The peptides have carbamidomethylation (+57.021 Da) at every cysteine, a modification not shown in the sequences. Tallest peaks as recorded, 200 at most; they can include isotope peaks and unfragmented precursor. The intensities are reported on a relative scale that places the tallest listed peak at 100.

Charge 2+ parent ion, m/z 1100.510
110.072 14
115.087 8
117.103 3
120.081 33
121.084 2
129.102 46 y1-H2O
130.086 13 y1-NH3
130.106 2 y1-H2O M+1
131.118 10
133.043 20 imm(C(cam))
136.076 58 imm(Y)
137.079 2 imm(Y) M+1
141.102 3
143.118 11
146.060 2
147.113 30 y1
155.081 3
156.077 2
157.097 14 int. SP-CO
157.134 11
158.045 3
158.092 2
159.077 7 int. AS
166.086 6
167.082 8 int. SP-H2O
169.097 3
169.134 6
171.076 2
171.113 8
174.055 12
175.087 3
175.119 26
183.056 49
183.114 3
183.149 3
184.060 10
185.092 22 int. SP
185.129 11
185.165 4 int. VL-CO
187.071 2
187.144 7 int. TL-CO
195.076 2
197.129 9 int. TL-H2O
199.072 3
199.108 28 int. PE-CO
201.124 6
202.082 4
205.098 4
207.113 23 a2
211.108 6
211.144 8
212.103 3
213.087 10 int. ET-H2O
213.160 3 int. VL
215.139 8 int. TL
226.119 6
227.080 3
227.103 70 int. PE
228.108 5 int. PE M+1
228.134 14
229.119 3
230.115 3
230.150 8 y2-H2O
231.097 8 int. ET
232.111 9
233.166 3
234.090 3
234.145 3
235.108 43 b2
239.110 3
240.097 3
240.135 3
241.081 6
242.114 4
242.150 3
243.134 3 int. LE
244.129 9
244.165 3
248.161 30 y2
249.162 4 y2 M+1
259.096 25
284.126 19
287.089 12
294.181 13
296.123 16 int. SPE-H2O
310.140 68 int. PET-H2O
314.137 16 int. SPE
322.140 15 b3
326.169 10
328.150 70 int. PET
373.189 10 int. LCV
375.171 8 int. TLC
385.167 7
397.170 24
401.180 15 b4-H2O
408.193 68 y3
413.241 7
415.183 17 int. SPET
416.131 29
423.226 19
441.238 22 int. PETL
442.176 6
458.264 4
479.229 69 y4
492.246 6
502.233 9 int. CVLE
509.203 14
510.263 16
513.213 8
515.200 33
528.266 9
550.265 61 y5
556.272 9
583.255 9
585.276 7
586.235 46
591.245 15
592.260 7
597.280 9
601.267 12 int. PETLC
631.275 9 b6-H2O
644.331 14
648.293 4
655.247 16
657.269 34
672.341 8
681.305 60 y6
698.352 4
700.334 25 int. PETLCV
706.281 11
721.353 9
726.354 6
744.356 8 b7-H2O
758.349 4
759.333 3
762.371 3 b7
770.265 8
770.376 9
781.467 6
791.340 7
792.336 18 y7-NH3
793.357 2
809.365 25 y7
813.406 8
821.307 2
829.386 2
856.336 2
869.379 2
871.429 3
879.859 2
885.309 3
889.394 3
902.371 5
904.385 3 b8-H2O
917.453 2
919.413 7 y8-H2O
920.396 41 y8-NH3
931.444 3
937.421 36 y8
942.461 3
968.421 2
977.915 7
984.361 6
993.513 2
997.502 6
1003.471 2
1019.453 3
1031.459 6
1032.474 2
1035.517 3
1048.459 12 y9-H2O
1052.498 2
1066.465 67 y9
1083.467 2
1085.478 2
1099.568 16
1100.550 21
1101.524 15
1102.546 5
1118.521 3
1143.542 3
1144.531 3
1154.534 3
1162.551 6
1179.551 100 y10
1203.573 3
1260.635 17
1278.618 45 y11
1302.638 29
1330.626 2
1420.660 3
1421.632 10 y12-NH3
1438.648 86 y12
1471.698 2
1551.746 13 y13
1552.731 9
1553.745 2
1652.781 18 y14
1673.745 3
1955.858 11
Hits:
#1 YASPETLCVLEQQMAACTK 0.99
Mods: only the fixed ones
Elemental formula: C92H150N24O32S3
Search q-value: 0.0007
Order taken from the database: Y1-A2, P4-E5

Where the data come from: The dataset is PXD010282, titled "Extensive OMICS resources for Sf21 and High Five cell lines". Organisms in this study: Spodoptera frugiperda and Trichoplusia ni. Digestion enzyme: trypsin. Fragment m/z values are singly charged equivalents where a charge could be assigned, and as recorded otherwise.